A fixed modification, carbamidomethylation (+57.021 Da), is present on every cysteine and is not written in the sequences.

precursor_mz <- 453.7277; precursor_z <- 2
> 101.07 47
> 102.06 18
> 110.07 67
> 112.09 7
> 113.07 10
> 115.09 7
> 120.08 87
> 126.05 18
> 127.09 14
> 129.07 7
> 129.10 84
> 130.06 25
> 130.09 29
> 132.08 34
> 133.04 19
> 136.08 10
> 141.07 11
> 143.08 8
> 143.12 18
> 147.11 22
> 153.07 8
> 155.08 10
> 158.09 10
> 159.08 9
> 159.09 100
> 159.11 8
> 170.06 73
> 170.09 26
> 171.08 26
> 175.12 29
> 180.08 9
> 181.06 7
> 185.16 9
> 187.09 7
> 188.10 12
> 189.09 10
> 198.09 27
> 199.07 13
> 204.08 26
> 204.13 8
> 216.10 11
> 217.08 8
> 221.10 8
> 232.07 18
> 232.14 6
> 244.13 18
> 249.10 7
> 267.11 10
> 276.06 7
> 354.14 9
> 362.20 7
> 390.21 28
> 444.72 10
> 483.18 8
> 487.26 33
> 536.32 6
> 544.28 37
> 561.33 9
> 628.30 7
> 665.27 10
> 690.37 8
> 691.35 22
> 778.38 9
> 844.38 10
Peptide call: QSFGPGTGR 90%
Modifications: none | Chemical formula: C38H59N13O13 | Theoretical neutral mass: 905.4355 Da | Mass error: +5.9 ppm | Share of listed intensity explained: 32% | Bonds covered: 7 of 8 | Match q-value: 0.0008 | Residues whose order the peaks leave open: G6-T7
What each peak is: 101.07 a1, 112.09 immonium R-17, 120.08 immonium F, 158.09 y1-17, 175.12 y1, 188.10 a2, 198.09 b2-18, 199.07 b2-17, 216.10 b2, 232.14 y2, 244.13 y5(2+), 390.21 y4, 444.72 p-18(2+), 487.26 y5, 544.28 y6, 691.35 y7, 778.38 y8

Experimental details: Sampled organism(s): Rattus norvegicus. Sample details: method: nanoLC-MS/MS, data-dependent acquisition, label-free. Digestion enzyme: trypsin.